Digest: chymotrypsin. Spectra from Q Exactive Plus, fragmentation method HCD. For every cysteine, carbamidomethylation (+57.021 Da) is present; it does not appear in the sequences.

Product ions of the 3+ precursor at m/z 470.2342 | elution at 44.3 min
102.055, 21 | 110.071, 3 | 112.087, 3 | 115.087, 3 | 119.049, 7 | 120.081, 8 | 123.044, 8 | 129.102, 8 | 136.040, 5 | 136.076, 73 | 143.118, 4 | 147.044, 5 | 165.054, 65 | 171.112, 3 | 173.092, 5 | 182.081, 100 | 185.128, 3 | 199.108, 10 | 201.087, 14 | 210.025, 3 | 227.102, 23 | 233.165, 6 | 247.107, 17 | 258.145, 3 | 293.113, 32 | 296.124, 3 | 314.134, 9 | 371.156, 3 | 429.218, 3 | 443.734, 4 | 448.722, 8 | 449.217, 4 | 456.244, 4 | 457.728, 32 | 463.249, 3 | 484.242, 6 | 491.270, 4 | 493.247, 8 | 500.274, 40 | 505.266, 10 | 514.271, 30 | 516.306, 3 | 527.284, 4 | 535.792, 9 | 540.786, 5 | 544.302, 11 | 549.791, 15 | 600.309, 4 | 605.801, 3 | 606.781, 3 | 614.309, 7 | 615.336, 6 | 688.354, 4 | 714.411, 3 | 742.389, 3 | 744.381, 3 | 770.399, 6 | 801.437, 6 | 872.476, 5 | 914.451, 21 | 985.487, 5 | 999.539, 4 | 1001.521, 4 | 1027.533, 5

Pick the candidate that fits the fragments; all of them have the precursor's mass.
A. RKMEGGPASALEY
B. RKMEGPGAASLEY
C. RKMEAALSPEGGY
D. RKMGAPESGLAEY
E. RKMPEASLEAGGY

Answer D: RKMGAPESGLAEY. Counting the matched b and y ions gives 7 for A, 5 for B, 3 for C, 10 for D and 3 for E.

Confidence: very high
Peak annotations: y1 at 182.081, b5 at 544.302, b7 at 770.399, b8^2+ at 429.218, b9 at 914.451, b9^2+ at 457.728, b10 at 1027.533, b10^2+ at 514.271, b11^2+ at 549.791, b12^2+ at 614.309, y2-H2O at 293.113, b9-H2O^2+ at 448.722, b9-NH3^2+ at 449.217, b10-H2O^2+ at 505.266, b11-H2O^2+ at 540.786, b12-NH3^2+ at 605.801, a5 at 516.306, a10 at 999.539, internal GL-CO at 143.118, internal GL at 171.112, internal AE-CO at 173.092, internal LA at 185.128, internal PE-CO at 199.108, internal AE at 201.087, internal PE at 227.102, internal SGL at 258.145, internal PES-H2O at 296.124, internal PES at 314.134, internal PESG at 371.156, internal PESGL at 484.242, immonium E at 102.055, immonium R-NH3 at 112.087, immonium Y at 136.076